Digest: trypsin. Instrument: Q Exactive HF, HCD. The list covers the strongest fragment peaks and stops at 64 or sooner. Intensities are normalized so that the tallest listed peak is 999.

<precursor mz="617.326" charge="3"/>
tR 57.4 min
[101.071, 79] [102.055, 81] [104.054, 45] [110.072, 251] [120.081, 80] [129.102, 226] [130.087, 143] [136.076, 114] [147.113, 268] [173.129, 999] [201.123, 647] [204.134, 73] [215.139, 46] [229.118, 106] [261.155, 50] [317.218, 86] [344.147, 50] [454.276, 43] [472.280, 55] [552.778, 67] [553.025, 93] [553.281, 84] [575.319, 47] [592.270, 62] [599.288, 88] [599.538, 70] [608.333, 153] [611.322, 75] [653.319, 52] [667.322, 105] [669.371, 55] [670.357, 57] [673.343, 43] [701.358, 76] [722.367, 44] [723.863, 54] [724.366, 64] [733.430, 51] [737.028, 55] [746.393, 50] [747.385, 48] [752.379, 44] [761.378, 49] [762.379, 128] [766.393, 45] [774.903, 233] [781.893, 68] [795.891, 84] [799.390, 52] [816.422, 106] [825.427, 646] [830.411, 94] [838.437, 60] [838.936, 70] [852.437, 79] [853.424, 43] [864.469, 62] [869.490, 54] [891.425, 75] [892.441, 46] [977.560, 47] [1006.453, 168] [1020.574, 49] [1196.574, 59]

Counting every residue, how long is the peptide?
17 residues.

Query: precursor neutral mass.
Neutral mass: 1848.956 Da; formula: (m/z − 1.00728) × 3.

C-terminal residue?
Lysine (K)

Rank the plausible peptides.
1) SLTGTARYMSINTHLGK	99%

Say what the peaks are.
173.129 (a2) | 201.123 (b2) | 825.427 (y15 2+) | 147.113 (y1) | 110.072 (imm H) | 774.903 (y14 2+) | 129.102 (y1-H2O) | 130.087 (y1-NH3) | 136.076 (imm Y) | 816.422 (y15-H2O 2+) | 317.218 (y3) | 852.437 (b16 2+) | 611.322 (precursor-H2O 3+) | 204.134 (y2) | 670.357 (b7-NH3) | 669.371 (y6) | 869.490 (y8) | 746.393 (y13 2+) | 215.139 (internal-LT) | 104.054 (imm M) | 766.393 (y14-NH3 2+) | 454.276 (y4)

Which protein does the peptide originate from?
Casein kinase I isoform gamma-1 (Csnk1g1, Q8BTH8), residues 210 to 226 (other genes whose proteins hold it: 2).